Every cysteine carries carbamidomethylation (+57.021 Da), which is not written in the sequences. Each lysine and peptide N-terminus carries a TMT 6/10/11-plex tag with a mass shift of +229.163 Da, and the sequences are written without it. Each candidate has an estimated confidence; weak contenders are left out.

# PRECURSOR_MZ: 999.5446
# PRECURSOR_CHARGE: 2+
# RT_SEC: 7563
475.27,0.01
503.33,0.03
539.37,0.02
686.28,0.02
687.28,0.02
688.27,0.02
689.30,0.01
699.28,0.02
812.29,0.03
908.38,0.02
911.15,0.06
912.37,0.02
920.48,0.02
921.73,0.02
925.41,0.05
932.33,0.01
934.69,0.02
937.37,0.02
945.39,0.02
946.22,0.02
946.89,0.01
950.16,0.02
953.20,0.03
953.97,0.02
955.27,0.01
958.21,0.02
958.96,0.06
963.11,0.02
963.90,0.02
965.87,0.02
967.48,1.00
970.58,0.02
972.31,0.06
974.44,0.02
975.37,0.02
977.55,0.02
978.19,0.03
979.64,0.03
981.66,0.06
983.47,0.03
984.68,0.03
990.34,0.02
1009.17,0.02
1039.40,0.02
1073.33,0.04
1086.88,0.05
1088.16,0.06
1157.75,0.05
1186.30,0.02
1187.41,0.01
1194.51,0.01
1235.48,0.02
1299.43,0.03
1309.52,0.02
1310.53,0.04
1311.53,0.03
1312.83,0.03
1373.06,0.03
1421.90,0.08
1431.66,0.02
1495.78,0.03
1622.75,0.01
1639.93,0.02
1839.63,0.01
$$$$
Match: EGSPVLLNCLM(ox)YK - very likely
PTMs: oxidation on M11; Precursor mass error: +0.7 ppm; Matched intensity: 11%; Bonds covered: 5 of 12; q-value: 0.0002; Species: Homo sapiens; Precursor neutral mass: 1997.075 Da; Residues whose order the peaks leave open: E1-S3, P4-V5, N8-L10, M11-K13
Matched peaks:
503.33 b3
686.28 y3
699.28 b5
812.29 b6
925.41 b7
1073.33 y6
1299.43 y8
1312.83 b10
1431.66 a11
1495.78 y10

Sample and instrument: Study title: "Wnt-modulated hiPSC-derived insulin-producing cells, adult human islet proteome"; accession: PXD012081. Material from Homo sapiens was analysed. Sample conditions: run type: fraction series; material: hiPSC-derived pancreatic endocrine cells and adult pancreatic islets (mixed in TMT pool); extract: basic pH reversed-phase peptide fraction. Protease: trypsin. Instrument = Orbitrap Fusion; fragmentation = CID. Fragment masses are of low resolution, good to about 0.5 m/z.